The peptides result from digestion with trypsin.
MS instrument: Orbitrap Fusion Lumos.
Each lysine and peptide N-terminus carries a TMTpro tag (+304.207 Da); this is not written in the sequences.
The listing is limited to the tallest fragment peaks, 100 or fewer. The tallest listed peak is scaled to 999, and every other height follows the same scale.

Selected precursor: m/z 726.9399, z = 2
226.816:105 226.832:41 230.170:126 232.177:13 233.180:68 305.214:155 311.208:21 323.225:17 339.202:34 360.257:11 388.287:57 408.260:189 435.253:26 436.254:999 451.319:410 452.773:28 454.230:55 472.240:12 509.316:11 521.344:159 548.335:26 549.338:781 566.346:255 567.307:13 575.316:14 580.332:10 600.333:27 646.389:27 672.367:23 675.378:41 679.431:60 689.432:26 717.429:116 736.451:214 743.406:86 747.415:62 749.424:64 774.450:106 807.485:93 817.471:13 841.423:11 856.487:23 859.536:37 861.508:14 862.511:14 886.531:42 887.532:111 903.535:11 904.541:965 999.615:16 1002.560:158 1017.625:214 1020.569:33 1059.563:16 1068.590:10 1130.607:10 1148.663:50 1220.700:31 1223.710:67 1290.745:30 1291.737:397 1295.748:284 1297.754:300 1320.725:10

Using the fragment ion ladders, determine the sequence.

At charge 2+, a precursor m/z of 726.9399 gives a neutral mass of 1451.865 Da.

y series read C-terminus first; origin at water plus a proton (19.018):
y1 451.319: +432.301 = K(+304.21)
y2 566.346: +115.027 = D
y3 679.431: +113.085 = L/I
y4 736.451: +57.020 = G
y5 807.485: +71.034 = A
y6 904.541: +97.056 = P
y7 1017.625: +113.084 = L/I
Difference between MH+ and the last y ion: 435.25 = M with the terminal +304.21

Take a proton (1.007) as the start and read the b series from the N-terminus:
b1 436.254: +435.247 = M with the terminal +304.21
b2 549.338: +113.084 = L/I
b3 646.389: +97.051 = P
b4 717.429: +71.040 = A
b5 774.450: +57.021 = G
b6 887.532: +113.082 = L/I
b7 1002.560: +115.028 = D
(MH+ - H2O) less the final b ion: 432.30 = K(+304.21)

The peptide assignment is MLPAGIDK, for which the calculated mass is 1451.867 Da. Caveat: nothing in these steps tells L from I.

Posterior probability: 99%
Peak assignments:
- intact tag, 305.214
- int LPAG, 339.202
- a1, 408.260
- b1, 436.254
- y1, 451.319
- y6++, 452.773
- int PAGID, 454.230
- y7++, 509.316
- a2, 521.344
- y2-H2O, 548.335
- b2, 549.338
- y2, 566.346
- b3, 646.389
- y3, 679.431
- a4, 689.432
- b4, 717.429
- y4, 736.451
- b5, 774.450
- y5, 807.485
- a6, 859.536
- y6-H2O, 886.531
- b6, 887.532
- y6, 904.541
- y7-H2O, 999.615
- b7, 1002.560
- y7, 1017.625